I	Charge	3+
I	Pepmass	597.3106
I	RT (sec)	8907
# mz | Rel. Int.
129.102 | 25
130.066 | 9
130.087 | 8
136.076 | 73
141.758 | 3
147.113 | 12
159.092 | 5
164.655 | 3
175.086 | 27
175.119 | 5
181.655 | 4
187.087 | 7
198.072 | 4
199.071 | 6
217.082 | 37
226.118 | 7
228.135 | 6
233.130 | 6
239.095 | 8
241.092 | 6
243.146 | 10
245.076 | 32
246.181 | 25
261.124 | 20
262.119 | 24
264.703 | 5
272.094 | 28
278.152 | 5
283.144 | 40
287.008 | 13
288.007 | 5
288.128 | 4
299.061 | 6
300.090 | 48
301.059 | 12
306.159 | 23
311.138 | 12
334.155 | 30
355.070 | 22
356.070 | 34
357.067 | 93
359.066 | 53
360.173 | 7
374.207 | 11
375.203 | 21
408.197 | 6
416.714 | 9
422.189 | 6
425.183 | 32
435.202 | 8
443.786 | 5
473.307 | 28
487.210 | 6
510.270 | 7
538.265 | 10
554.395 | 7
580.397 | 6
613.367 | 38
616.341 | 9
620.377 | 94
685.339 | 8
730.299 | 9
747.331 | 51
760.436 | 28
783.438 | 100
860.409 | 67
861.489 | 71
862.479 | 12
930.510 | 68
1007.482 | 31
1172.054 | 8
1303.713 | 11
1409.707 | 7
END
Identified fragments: 147.113 -> y1, 246.181 -> y2, 473.307 -> y4, 620.377 -> y5, 783.438 -> y6, 930.510 -> y7, 1303.713 -> y10, 245.076 -> b2, 487.210 -> b4, 747.331 -> b6, 860.409 -> b7, 1007.482 -> b8, 129.102 -> y1-H2O, 130.087 -> y1-NH3, 730.299 -> b6-NH3, 217.082 -> a2, 228.135 -> int. NI, 233.130 -> int. PY-CO, 243.146 -> int. NK, 261.124 -> int. PY, 262.119 -> int. FN, 283.144 -> int. FY-CO, 311.138 -> int. FY, 374.207 -> int. PYL, 375.203 -> int. FNI, 425.183 -> int. YFN, 538.265 -> int. YFNI, 136.076 -> immonium Y
Ranking:
1. N(deam)ENKPYLFYFNIVK (98%)
Modifications: deamidation on N1
Formula: C87H124N18O23
Calculated mass: 1788.9087 Da
Error: +0.7 ppm
Share of listed intensity explained: 55%
Cleavages seen: 9 of 13
Taxon: Homo sapiens
Neutral mass: 1788.910 Da
Order taken from the database: N1-E2, N3-K4, P5-Y6, N11-I12

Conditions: The specimen is from Homo sapiens. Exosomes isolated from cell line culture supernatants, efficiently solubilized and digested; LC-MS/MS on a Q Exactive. Conditions of this sample: strain: OVCAR433; material: exosomes from cell culture; health: epithelial ovarian cancer; method: Q Exactive LC-MS/MS. Digestion was done with trypsin. Which fragmentation method? HCD.